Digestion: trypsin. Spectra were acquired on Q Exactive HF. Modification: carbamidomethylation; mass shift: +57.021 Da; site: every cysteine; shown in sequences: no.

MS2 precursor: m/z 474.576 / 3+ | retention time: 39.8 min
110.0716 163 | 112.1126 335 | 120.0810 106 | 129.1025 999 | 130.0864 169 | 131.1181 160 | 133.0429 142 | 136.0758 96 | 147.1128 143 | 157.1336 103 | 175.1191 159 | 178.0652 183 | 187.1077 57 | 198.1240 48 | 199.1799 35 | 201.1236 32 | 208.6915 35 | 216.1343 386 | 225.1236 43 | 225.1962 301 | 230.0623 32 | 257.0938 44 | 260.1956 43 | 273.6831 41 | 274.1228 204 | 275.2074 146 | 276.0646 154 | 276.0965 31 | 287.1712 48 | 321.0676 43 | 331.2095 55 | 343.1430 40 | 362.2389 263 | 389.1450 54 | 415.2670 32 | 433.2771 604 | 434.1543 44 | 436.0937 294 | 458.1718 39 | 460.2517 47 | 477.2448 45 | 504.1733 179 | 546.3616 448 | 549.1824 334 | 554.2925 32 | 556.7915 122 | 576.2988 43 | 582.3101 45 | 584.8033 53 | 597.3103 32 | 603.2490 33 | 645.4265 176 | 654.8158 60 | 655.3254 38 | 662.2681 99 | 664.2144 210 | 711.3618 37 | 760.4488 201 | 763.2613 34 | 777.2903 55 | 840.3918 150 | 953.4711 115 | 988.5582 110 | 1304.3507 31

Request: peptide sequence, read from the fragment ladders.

The precursor, m/z 474.576 with charge state 3+, has neutral mass 1420.706 Da.

y ladder, read from the C-terminal end, beginning with water plus a proton (19.018):
y1 147.1128: +128.0950 = K
y2 275.2074: +128.0946 = K
y3 362.2389: +87.0315 = S
y4 433.2771: +71.0382 = A
y5 546.3616: +113.0845 = L/I
y6 645.4265: +99.0649 = V
y7 760.4488: +115.0223 = D
y9 988.5582: +228.1094 = a gap (could be D + L/I, or E + V, or M + P, in either order)
Last y -> MH+ (whole peptide): 433.16 = an unresolved gap

b ions read from the N-terminal end; the starting point is a proton (1.007):
b2 274.1228: +273.1155 = a gap (could be C(+57.02) + L/I, or S + W, in either order)
b3 434.1543: +160.0315 = C(+57.02)
b4 549.1824: +115.0281 = D
b5 662.2681: +113.0857 = L/I
b6 777.2903: +115.0222 = D

What the steps support is (273.1155 Da)CDLDVLASKK; they leave the rest open. Any L could be I.

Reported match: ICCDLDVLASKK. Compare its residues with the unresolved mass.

- IC[+57.0215]: calculated 273.115, observed 273.1155
Peptide mass: 1420.705 Da (calculated).

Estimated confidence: 0.99
Ion assignments: 147.11 [y1 +K] | 275.21 [y2 +K] | 362.24 [y3 +S] | 433.28 [y4 +A] | 546.36 [y5 +L] | 273.68 [y5++] | 645.43 [y6 +V] | 760.45 [y7 +D] | 988.56 [y9 +DL] | 654.82 [y11++ +CC] | 274.12 [b2 +IC] | 434.15 [b3 +C] | 549.18 [b4 +D] | 662.27 [b5 +L] | 777.29 [b6 +D] | 129.10 [y1-H2O] | 130.09 [y1-NH3] | 415.27 [y4-H2O] | 711.36 [prec++] | 287.17 [internal-ASK] | 436.09 [internal-CCD] | 504.17 [internal-CDLD] | 133.04 [immonium C(cam)]